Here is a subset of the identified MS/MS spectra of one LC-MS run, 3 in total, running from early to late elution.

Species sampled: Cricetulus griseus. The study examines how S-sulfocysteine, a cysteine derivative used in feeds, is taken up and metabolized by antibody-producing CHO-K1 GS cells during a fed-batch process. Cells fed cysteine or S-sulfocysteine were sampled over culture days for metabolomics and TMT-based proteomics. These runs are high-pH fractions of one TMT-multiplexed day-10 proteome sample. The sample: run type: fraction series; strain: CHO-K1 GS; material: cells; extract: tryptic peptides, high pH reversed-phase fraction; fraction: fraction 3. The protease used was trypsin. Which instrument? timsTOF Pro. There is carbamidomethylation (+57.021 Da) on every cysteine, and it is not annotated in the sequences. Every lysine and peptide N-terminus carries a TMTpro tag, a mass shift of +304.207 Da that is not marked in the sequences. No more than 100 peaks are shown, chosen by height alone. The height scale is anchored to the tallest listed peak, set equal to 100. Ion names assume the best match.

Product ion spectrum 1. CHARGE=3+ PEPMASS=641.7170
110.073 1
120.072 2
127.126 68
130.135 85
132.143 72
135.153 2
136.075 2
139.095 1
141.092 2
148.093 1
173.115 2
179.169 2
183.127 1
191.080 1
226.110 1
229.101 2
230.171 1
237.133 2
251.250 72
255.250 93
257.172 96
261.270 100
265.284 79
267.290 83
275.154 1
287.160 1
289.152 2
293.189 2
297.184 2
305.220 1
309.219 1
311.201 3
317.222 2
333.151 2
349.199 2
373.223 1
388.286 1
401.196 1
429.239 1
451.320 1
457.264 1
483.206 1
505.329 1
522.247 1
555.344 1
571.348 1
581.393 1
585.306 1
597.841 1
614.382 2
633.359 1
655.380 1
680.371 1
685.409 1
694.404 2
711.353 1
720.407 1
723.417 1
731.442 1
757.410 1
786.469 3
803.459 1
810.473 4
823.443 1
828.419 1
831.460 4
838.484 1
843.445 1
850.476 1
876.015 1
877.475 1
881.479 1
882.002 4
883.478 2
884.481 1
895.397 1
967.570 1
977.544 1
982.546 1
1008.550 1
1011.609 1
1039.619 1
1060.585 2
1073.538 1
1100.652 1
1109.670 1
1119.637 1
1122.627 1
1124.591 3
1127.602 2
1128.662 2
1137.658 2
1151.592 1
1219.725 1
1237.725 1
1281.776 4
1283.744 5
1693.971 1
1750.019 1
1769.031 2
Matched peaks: 130.135: reporter ion; 132.143: reporter ion; 127.126: reporter ion; 786.469: y4; 136.075: imm(Y); 135.153: reporter ion; 1137.658: b5; 614.382: y2; 451.320: y1; 685.409: y3; 967.570: b3; 585.306: y8-NH3^2; 655.380: b7^2
Assignment: KDDAVTAYK
Posterior probability: 90%
Close rivals: none
Molecular formula: C68[13C]21H146N14[15N]6O25; Cleavages seen: 5 of 8; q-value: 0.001

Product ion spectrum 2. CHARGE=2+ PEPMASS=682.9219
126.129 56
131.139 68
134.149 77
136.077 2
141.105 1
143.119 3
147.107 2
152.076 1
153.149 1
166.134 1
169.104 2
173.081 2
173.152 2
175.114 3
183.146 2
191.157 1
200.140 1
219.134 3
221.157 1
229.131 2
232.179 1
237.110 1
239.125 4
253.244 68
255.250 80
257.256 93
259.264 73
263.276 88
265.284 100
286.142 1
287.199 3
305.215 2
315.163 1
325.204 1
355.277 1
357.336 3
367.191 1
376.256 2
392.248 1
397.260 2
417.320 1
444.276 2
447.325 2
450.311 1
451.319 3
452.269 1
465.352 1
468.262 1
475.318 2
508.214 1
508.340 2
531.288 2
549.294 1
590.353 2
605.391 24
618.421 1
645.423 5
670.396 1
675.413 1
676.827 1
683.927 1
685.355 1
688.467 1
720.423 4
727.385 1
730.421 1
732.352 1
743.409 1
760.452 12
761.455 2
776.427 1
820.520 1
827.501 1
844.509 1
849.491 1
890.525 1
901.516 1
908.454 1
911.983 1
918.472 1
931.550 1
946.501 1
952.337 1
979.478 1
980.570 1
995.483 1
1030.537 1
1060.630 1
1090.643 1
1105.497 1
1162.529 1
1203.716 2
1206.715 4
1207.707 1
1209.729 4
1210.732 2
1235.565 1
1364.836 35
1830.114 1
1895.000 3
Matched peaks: 134.149: reporter ion; 131.139: reporter ion; 126.129: reporter ion; 1364.836: precursor; 605.391: y3; 760.452: b5; 645.423: b4; 720.423: y4; 451.319: y1; 305.215: whole tag; 475.318: b2; 761.455: b5 iso1; 508.340: y2; 447.325: a2; 890.525: y6
Assignment: GLGLDPGK
Posterior probability: 90%
Close rivals: none
Molecular formula: C49[13C]14H107N11[15N]4O17; Cleavages seen: 5 of 7; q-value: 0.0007

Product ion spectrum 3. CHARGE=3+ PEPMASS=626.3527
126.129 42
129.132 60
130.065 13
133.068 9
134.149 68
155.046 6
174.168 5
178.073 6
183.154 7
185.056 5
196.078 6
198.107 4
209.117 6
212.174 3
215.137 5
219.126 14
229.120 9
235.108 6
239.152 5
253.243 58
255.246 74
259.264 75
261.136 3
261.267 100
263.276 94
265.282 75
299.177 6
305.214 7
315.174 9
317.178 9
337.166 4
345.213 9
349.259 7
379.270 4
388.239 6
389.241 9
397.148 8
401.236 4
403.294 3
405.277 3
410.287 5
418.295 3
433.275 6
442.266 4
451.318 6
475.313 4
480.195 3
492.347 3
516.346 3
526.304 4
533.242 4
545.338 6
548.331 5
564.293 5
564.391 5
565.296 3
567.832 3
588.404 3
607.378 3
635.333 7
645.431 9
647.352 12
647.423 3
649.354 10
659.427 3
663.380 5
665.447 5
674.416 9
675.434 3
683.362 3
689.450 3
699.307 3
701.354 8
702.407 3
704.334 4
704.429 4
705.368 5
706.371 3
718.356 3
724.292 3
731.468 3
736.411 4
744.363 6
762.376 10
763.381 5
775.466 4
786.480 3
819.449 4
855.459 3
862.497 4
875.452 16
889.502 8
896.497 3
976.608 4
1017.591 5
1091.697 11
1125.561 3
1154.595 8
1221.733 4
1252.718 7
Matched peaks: 134.149: reporter ion; 129.132: reporter ion; 126.129: reporter ion; 875.452: y8; 647.352: y6; 762.376: y7; 315.174: y6-H2O^2; 674.416: b3; 889.502: b6; 305.214: whole tag; 744.363: y7-H2O; 433.275: b1; 763.381: y7 iso1; 775.466: b4; 405.277: a1
Assignment: QLQTGGIIDTVTGNR
Posterior probability: 90%
Close rivals: none
Molecular formula: C73[13C]7H138N22[15N]2O27; Cleavages seen: 7 of 14; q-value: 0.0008